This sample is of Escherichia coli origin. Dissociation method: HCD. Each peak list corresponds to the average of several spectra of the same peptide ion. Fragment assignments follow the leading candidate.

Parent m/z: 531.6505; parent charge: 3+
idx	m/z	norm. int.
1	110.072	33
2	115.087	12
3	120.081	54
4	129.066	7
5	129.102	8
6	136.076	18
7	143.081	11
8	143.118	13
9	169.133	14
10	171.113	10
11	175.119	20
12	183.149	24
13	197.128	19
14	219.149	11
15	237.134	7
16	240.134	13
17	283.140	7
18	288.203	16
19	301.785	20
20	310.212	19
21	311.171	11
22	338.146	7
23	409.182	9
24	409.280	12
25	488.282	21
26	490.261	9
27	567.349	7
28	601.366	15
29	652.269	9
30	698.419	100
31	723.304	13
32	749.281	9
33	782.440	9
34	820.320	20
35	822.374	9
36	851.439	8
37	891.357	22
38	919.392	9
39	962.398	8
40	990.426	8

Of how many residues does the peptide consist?
It has 15 residues.

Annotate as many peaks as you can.
175.119 -> y1, 288.203 -> y2, 488.282 -> y4, 601.366 -> y5, 698.419 -> y6, 197.128 -> b2, 310.212 -> b3, 409.280 -> b4, 567.349 -> b6, 782.440 -> b8, 169.133 -> a2

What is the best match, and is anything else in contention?
PVIVTGSQIPLAELR, 99%

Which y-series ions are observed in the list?
y1, y2, y4, y5 and y6.

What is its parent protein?
L-asparaginase 1 (ansA, P0A962), residues 111 to 125.